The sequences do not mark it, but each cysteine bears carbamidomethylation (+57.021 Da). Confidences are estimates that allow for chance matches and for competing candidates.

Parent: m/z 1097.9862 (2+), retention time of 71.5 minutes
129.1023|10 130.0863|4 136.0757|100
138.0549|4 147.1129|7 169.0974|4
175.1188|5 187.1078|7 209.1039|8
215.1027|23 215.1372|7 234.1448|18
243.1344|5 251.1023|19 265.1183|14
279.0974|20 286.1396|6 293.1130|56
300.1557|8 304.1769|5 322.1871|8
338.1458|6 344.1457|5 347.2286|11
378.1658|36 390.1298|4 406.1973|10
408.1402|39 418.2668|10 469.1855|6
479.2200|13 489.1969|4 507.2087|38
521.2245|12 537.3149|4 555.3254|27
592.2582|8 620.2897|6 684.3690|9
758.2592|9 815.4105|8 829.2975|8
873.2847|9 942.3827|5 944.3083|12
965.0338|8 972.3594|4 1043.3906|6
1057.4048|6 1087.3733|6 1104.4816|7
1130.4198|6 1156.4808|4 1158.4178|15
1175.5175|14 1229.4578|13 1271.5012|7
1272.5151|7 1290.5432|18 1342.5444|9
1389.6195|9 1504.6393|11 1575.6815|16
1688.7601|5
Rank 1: VDYEIADVDACEMEHAISK
Estimated confidence: confident
Other possibilities: none close
PTMs: only the fixed ones
Chemical formula: C92H143N23O35S2
Precursor error: +0.9 ppm
Explained intensity: 78%
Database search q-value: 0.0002
Source protein: Transcriptional regulator MntR (TDE_0114, Q73RH4)
Protein's organism: Treponema denticola
Neutral mass: 2193.958 Da
Stretches of unproven order: V1-D2, C11-E12
Peak identities:
129.1023|10[y1-H2O] 130.0863|4[y1-NH3] 136.0757|100[immonium Y]
138.0549|4[n/a] 147.1129|7[y1] 169.0974|4[n/a]
175.1188|5[n/a] 187.1078|7[a2] 209.1039|8[int HA]
215.1027|23[b2] 215.1372|7[int EI-CO] 234.1448|18[y2]
243.1344|5[int EI] 251.1023|19[int DY-CO] 265.1183|14[int YE-CO]
279.0974|20[int DY] 286.1396|6[int ADV] 293.1130|56[int YE]
300.1557|8[int IAD] 304.1769|5[n/a] 322.1871|8[int HAI]
338.1458|6[int EHA] 344.1457|5[n/a] 347.2286|11[y3]
378.1658|36[b3] 390.1298|4[int EME] 406.1973|10[int YEI]
408.1402|39[int DYE] 418.2668|10[y4] 469.1855|6[int MEHA]
479.2200|13[n/a] 489.1969|4[b4-H2O] 507.2087|38[b4]
521.2245|12[int DYEI] 537.3149|4[y5-H2O] 555.3254|27[y5]
592.2582|8[n/a] 620.2897|6[b5] 684.3690|9[y6]
758.2592|9[n/a] 815.4105|8[y7] 829.2975|8[n/a]
873.2847|9[n/a] 942.3827|5[n/a] 944.3083|12[n/a]
965.0338|8[n/a] 972.3594|4[n/a] 1043.3906|6[n/a]
1057.4048|6[n/a] 1087.3733|6[n/a] 1104.4816|7[y9]
1130.4198|6[n/a] 1156.4808|4[n/a] 1158.4178|15[n/a]
1175.5175|14[y10] 1229.4578|13[n/a] 1271.5012|7[n/a]
1272.5151|7[n/a] 1290.5432|18[y11] 1342.5444|9[n/a]
1389.6195|9[y12] 1504.6393|11[y13] 1575.6815|16[y14]
1688.7601|5[y15]

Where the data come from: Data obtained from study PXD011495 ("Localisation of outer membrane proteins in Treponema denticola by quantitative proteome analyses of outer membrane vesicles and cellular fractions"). The biological source of the sample is Treponema denticola ATCC 35405. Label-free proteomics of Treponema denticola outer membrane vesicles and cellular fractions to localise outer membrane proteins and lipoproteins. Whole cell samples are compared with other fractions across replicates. The sample: strain: ATCC 35405. The protease used was trypsin. Mass spectrometer used: Q Exactive.